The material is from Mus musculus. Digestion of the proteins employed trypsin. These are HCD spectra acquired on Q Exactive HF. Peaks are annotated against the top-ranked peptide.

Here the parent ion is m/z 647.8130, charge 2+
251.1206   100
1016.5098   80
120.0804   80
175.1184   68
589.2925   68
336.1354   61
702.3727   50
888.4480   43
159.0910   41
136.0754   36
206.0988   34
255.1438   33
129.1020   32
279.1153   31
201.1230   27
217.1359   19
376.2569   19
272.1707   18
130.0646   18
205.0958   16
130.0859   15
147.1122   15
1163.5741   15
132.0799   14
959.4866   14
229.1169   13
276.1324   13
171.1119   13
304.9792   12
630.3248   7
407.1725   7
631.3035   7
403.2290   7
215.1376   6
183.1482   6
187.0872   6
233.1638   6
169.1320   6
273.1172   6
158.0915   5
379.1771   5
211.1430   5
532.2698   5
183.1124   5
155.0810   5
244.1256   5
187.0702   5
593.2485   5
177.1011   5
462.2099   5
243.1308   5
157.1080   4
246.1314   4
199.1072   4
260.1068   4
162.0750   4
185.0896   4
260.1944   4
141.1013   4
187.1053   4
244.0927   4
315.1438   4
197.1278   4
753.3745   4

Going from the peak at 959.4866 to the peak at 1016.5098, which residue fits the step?
The spacing of 57.0232 matches glycine (G), whose residue mass is 57.0215.

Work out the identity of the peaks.
* 175.12 = y1+ +R
* 403.23 = y3+ +LD
* 532.27 = y4+ +E
* 589.29 = y5+ +G
* 702.37 = y6+ +L
* 888.45 = y7+ +W
* 959.49 = y8+ +A
* 1016.51 = y9+ +G
* 1163.57 = y10+ +F
* 279.12 = b2+ +MF
* 336.14 = b3+ +G
* 407.17 = b4+ +A
* 593.25 = b5+ +W
* 157.11 = y1-H2O+
* 158.09 = y1-NH3+
* 273.12 = y2-NH3+
* 251.12 = a2+
* 379.18 = a4+
* 171.11 = internal LG
* 177.10 = internal FG-CO
* 187.07 = internal GE
* 201.12 = internal LD-CO
* 205.10 = internal FG
* 215.14 = internal EL-CO
* 229.12 = internal LD
* 243.13 = internal EL
* 276.13 = internal FGA
* 315.14 = internal GAW
* 462.21 = internal FGAW
* 120.08 = immonium F
* 159.09 = immonium W

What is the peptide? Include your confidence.
MFGAWLGELDR
Conf.: 0.99